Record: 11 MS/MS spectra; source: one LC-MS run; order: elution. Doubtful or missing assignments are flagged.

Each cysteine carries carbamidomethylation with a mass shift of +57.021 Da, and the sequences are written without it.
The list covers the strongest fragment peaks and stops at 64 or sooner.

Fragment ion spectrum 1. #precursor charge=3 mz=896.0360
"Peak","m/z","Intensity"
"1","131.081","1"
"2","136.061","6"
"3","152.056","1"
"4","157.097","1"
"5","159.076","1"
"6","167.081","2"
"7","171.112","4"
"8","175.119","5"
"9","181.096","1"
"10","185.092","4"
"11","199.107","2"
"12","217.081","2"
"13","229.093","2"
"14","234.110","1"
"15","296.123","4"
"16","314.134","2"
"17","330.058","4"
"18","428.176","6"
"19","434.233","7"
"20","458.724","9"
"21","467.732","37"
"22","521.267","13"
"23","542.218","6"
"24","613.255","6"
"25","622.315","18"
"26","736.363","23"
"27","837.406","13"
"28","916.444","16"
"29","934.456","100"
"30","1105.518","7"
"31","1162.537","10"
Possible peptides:
  ASPSENNAGGGS(+79.97)PSSGSGGNPTNTSGTTR | tentative
  ASPS(+79.97)ENNAGGGSPSSGSGGNPTNTSGTTR | speculative
  ASPSENNAGGGSPSS(+79.97)GSGGNPTNTSGTTR | speculative
  ASPSENNAGGGSPS(+79.97)SGSGGNPTNTSGTTR | speculative
The doubt is over which residue is modified.
Assignments for the leading candidate:
* 175.119 = y1
* 434.233 = y4
* 521.267 = y5
* 622.315 = y6
* 736.363 = y7
* 837.406 = y8
* 934.456 = y9
* 467.732 = y9²⁺
* 1105.518 = y11
* 1162.537 = y12
* 159.076 = b2
* 916.444 = y9-H2O
* 458.724 = y9-H2O²⁺
* 131.081 = a2
* 157.097 = int. SP-CO
* 167.081 = int. SP-H2O
* 171.112 = int. PT-CO
* 181.096 = int. PT-H2O
* 185.092 = int. SP
* 199.107 = int. PT
* 217.081 = int. SE
* 229.093 = int. NN
* 296.123 = int. PSE-H2O
* 314.134 = int. PSE
* 428.176 = int. PSEN
* 542.218 = int. PSENN
* 613.255 = int. PSENNA

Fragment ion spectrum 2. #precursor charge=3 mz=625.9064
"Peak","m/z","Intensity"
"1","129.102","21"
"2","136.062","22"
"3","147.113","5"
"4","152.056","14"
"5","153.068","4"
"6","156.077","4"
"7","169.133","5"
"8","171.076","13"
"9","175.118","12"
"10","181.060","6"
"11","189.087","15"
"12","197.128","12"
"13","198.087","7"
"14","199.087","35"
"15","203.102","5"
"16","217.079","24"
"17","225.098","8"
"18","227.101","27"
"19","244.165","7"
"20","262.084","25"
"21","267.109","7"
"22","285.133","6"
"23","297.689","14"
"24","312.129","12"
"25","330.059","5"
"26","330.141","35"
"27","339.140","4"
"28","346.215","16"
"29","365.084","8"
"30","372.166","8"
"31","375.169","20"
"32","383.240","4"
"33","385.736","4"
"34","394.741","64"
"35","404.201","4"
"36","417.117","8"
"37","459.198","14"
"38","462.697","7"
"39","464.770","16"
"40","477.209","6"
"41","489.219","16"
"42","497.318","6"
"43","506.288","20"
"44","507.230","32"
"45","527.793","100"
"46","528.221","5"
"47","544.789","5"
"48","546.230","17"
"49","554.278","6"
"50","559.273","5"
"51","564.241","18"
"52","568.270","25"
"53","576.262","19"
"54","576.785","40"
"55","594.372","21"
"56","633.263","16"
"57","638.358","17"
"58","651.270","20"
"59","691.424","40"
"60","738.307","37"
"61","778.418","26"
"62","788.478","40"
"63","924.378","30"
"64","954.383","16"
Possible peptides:
  GGHSS(+79.97)VSTESESSSFHSS | tentative
  GGHSSVS(+79.97)TESESSSFHSS | speculative
  GGHSSVST(+79.97)ESESSSFHSS | speculative
The doubt is over which residue is modified.
From protein: C-X-C chemokine receptor type 4 (CXCR4, P61073)
Assignments for the leading candidate:
* 330.141 = y3
* 477.209 = y4
* 564.241 = y5
* 651.270 = y6
* 738.307 = y7
* 954.383 = y9
* 339.140 = b4
* 312.129 = y3-H2O
* 459.198 = y4-H2O
* 546.230 = y5-H2O
* 633.263 = y6-H2O
* 507.230 = b6-H3PO4
* 372.166 = int. SFH

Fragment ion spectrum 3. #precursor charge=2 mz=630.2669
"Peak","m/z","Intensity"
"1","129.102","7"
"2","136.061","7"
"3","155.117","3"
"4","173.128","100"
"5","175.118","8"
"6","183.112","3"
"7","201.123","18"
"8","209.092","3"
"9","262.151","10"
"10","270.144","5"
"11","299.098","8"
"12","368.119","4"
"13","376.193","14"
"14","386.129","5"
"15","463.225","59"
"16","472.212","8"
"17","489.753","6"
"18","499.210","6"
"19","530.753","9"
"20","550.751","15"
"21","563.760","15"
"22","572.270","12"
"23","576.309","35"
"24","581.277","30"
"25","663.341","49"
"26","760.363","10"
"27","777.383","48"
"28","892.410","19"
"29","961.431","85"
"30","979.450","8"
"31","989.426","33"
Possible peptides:
  TVS(+79.97)DNSLSNSR | firm
Precursor error: +0.1 ppm; From protein: Formin-binding protein 1 (FNBP1, Q96RU3); Order not fixed by the main ion series: T1-V2
Assignments:
* 175.118 = y1
* 262.151 = y2
* 376.193 = y3
* 463.225 = y4
* 576.309 = y5
* 663.341 = y6
* 777.383 = y7
* 892.410 = y8
* 201.123 = b2
* 368.119 = b3
* 760.363 = y7-NH3
* 961.431 = y9-H3PO4
* 530.753 = y10-H3PO4²⁺
* 183.112 = b2-H2O
* 270.144 = b3-H3PO4
* 499.210 = b5-H3PO4
* 173.128 = a2
* 581.277 = parent-H3PO4²⁺

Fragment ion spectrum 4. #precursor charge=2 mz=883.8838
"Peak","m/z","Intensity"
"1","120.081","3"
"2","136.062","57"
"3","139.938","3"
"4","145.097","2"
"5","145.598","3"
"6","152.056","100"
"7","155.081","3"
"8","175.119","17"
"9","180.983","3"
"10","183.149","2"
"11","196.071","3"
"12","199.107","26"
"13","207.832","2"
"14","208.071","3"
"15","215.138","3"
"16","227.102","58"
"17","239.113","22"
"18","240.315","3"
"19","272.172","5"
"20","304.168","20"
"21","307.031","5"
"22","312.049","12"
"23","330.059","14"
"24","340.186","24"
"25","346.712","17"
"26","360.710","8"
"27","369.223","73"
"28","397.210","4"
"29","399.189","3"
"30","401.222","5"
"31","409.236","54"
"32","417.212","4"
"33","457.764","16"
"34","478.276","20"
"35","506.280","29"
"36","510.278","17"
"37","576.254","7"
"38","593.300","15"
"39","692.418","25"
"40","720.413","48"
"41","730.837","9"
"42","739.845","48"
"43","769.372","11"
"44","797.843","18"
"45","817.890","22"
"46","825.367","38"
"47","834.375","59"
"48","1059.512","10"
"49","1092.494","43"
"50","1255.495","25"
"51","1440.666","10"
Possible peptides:
  ATPELGSSENSASS(+79.97)PPR | tentative
  ATPELGSSENSAS(+79.97)SPPR | speculative
  ATPELGSSENS(+79.97)ASSPPR | speculative
The doubt is over which residue is modified.
From protein: Fanconi anemia group J protein (BRIP1, Q9BX63)
Assignments for the leading candidate:
* 175.119 = y1
* 272.172 = y2
* 369.223 = y3
* 1255.495 = y12
* 797.843 = y15²⁺
* 399.189 = b4
* 155.081 = b2-H2O
* 145.097 = a2

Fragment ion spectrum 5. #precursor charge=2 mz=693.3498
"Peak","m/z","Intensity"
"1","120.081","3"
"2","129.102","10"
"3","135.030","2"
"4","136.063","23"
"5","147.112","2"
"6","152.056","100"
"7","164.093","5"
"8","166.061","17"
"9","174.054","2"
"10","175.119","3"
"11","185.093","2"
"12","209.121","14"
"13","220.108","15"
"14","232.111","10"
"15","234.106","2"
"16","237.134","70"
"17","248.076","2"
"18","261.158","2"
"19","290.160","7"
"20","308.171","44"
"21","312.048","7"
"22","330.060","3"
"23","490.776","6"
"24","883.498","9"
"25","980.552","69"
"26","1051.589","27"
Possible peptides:
  VHAPGLNLS(+79.97)GVGGK | good
Precursor error: -1.0 ppm; From protein: Neuroblast differentiation-associated protein AHNAK (AHNAK, Q09666); Order not fixed by the main ion series: V1-H2, P4-V11
Assignments:
* 147.112 = y1
* 261.158 = y3
* 237.134 = b2
* 308.171 = b3
* 129.102 = y1-H2O
* 883.498 = y10-H3PO4
* 980.552 = y11-H3PO4
* 490.776 = y11-H3PO4²⁺
* 1051.589 = y12-H3PO4
* 290.160 = b3-H2O

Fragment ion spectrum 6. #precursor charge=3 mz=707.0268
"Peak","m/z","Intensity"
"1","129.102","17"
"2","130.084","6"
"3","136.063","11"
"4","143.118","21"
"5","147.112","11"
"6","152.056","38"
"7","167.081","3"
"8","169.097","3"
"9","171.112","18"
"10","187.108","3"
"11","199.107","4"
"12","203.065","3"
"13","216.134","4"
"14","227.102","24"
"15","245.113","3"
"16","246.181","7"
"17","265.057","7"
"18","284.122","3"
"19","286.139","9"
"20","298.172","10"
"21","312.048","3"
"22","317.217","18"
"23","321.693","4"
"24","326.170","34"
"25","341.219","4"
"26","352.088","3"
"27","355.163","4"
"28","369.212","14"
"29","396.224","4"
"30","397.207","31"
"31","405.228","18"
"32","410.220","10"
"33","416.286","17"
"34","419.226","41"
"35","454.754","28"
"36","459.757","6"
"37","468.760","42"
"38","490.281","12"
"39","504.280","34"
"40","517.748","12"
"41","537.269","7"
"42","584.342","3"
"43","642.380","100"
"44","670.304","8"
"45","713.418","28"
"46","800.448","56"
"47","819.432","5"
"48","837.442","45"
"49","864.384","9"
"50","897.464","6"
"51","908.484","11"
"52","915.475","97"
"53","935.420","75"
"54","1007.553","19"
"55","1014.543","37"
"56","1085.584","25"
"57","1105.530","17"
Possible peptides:
  S(+79.97)PSSKPSLAVAVDSAPEVAVK | firm
Precursor error: -1.1 ppm; From protein: Pre-mRNA-processing factor 17 (CDC40, O60508); Order not fixed by the main ion series: S1-P2, S4-L8, P16-E17
Assignments:
* 147.112 = y1
* 246.181 = y2
* 317.217 = y3
* 416.286 = y4
* 642.380 = y6
* 321.693 = y6²⁺
* 713.418 = y7
* 800.448 = y8
* 915.475 = y9
* 1014.543 = y10
* 1085.584 = y11
* 265.057 = b2
* 352.088 = b3
* 864.384 = b8
* 935.420 = b9
* 517.748 = b10²⁺
* 1105.530 = b11
* 129.102 = y1-H2O
* 130.084 = y1-NH3
* 897.464 = y9-H2O
* 167.081 = b2-H3PO4
* 837.442 = b9-H3PO4
* 419.226 = b9-H3PO4²⁺
* 468.760 = b10-H3PO4²⁺
* 1007.553 = b11-H3PO4
* 504.280 = b11-H3PO4²⁺
* 143.118 = int. AV-CO
* 169.097 = int. AP
* 171.112 = int. AV
* 199.107 = int. PE-CO
* 203.065 = int. DS
* 216.134 = int. SK
* 227.102 = int. PE
* 286.139 = int. AVD
* 326.170 = int. PEV
* 341.219 = int. AVAV
* 369.212 = int. PSLA
* 397.207 = int. APEV

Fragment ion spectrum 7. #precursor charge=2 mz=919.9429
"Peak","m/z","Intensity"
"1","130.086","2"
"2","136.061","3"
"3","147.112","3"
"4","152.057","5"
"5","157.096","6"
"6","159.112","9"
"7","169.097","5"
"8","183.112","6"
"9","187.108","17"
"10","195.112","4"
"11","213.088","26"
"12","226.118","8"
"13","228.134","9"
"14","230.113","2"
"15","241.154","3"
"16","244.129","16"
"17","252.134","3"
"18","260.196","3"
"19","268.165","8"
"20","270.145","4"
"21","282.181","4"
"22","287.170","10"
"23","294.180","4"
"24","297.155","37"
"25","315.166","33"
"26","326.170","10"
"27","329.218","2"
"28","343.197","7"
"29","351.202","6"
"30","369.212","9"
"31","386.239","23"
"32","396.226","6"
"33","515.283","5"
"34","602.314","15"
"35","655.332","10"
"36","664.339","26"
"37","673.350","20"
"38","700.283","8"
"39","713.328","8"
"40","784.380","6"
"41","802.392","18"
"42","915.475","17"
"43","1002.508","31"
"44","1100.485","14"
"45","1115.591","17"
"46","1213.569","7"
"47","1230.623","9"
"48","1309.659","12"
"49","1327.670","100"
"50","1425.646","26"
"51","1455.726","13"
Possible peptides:
  VSVGAPDLSLEASEGS(+79.97)IK | good
Precursor error: +0.1 ppm; From protein: Neuroblast differentiation-associated protein AHNAK (AHNAK, Q09666); Order not fixed by the main ion series: V1-S2, V3-G4, P6-D7, S9-A12, S13-S16
Assignments:
* 147.112 = y1
* 260.196 = y2
* 700.283 = y6
* 1100.485 = y10
* 1213.569 = y11
* 1425.646 = y13
* 713.328 = y13²⁺
* 187.108 = b2
* 343.197 = b4
* 130.086 = y1-NH3
* 329.218 = y3-H3PO4
* 386.239 = y4-H3PO4
* 515.283 = y5-H3PO4
* 602.314 = y6-H3PO4
* 673.350 = y7-H3PO4
* 802.392 = y8-H3PO4
* 915.475 = y9-H3PO4
* 1002.508 = y10-H3PO4
* 1115.591 = y11-H3PO4
* 1230.623 = y12-H3PO4
* 1327.670 = y13-H3PO4
* 664.339 = y13-H3PO4²⁺
* 1455.726 = y15-H3PO4
* 169.097 = b2-H2O
* 268.165 = b3-H2O
* 396.226 = b5-H2O
* 159.112 = a2
* 157.096 = int. VG
* 213.088 = int. PD
* 226.118 = int. GAP
* 228.134 = int. VGA
* 244.129 = int. SVG
* 315.166 = int. SVGA
* 326.170 = int. PDL
* 655.332 = int. PDLSLE

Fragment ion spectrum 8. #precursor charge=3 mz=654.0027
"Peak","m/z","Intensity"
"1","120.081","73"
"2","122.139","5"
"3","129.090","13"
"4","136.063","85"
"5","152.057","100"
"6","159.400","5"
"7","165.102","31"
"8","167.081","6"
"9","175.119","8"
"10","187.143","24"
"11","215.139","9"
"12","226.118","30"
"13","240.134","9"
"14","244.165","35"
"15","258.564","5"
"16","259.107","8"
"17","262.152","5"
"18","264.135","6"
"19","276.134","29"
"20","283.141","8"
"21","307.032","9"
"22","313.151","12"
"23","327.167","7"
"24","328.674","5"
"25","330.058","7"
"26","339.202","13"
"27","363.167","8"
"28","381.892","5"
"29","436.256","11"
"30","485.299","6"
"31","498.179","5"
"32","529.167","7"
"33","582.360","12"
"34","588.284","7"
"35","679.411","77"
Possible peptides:
  FQSPQIQATIS(+79.97)PPLQPK | fair
  FQSPQIQAT(+79.97)ISPPLQPK | speculative
The doubt is over which residue is modified.
From protein: ATP-dependent RNA helicase DHX29 (DHX29, Q7Z478)
Assignments for the leading candidate:
* 244.165 = y2
* 485.299 = y4
* 582.360 = y5
* 679.411 = y6
* 276.134 = b2
* 363.167 = b3
* 588.284 = b5
* 259.107 = b2-NH3
* 313.151 = int. QSP
* 339.202 = int. PQI
* 436.256 = int. PPLQ
* 120.081 = F immonium

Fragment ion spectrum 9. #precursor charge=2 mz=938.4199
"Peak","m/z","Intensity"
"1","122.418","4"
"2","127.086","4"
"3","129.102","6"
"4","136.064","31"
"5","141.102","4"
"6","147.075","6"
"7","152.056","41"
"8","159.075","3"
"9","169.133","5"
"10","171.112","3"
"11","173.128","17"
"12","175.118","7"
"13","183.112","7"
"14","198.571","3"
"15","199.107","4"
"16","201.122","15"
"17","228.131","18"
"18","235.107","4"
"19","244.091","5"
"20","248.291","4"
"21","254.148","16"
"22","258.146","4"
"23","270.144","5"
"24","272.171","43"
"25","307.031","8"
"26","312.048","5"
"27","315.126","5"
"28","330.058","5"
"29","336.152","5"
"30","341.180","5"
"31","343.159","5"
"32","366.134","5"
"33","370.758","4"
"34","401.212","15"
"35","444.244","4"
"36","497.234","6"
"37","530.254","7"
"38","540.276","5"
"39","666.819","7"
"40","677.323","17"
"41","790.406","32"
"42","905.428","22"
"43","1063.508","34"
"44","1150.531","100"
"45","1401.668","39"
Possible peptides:
  LSASSS(+79.97)ISSADLFEEPR | tentative
  LSAS(+79.97)SSISSADLFEEPR | speculative
  LSASS(+79.97)SISSADLFEEPR | speculative
The doubt is over which residue is modified.
From protein: ADP-ribosylation factor GTPase-activating protein 3 (ARFGAP3, Q9NP61)
Assignments for the leading candidate:
* 175.118 = y1
* 272.171 = y2
* 401.212 = y3
* 530.254 = y4
* 677.323 = y5
* 790.406 = y6
* 905.428 = y7
* 1063.508 = y9
* 1150.531 = y10
* 201.122 = b2
* 666.819 = y12-H3PO4²⁺
* 183.112 = b2-H2O
* 254.148 = b3-H2O
* 341.180 = b4-H2O
* 173.128 = a2
* 159.075 = int. SA

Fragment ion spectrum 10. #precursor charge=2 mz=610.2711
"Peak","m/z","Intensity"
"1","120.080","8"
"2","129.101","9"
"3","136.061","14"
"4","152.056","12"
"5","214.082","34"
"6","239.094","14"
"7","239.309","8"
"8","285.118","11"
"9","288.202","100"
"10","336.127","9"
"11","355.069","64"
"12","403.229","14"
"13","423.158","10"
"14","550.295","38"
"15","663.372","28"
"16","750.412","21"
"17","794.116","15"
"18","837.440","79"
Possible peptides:
  SS(+79.97)GASSIFDLR | fair
  S(+79.97)SGASSIFDLR | speculative
The doubt is over which residue is modified.
From protein: Dedicator of cytokinesis protein 6 (DOCK6, Q96HP0)
Assignments for the leading candidate:
* 288.202 = y2
* 403.229 = y3
* 550.295 = y4
* 663.372 = y5
* 750.412 = y6
* 837.440 = y7
* 214.082 = b3-H3PO4
* 285.118 = b4-H3PO4
* 120.080 = F immonium

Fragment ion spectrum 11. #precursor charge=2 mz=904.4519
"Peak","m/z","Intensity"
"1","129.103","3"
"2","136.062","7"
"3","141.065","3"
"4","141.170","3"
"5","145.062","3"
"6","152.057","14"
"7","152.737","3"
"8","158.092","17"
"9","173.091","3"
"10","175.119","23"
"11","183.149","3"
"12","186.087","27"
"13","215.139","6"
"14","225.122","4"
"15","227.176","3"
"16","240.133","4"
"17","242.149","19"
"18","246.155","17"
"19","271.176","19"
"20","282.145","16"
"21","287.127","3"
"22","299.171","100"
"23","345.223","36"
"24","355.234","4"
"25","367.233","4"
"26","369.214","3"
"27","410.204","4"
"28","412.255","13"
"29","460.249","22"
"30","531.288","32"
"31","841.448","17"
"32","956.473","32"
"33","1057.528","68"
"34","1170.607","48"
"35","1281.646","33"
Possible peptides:
  NALLQLTDS(+79.97)QIADVAR | firm
Precursor error: +0.9 ppm; From protein: U5 small nuclear ribonucleoprotein 200 kDa helicase (SNRNP200, O75643); Order not fixed by the main ion series: N1-A2, Q5-I11
Assignments:
* 175.119 = y1
* 246.155 = y2
* 345.223 = y3
* 460.249 = y4
* 531.288 = y5
* 186.087 = b2
* 299.171 = b3
* 412.255 = b4
* 841.448 = y8-H3PO4
* 956.473 = y9-H3PO4
* 1057.528 = y10-H3PO4
* 1170.607 = y11-H3PO4
* 282.145 = b3-NH3
* 158.092 = a2
* 271.176 = a3
* 215.139 = int. LT
* 227.176 = int. LL
* 242.149 = int. LQ
* 355.234 = int. LLQ

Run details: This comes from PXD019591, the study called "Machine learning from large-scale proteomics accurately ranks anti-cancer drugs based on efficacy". This one is from Homo sapiens. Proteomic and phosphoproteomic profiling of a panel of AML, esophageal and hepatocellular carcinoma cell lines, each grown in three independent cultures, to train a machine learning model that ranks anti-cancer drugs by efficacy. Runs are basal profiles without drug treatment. Sample details: material: cancer cell line. The protease used was trypsin. MS/MS acquired on Q Exactive Plus.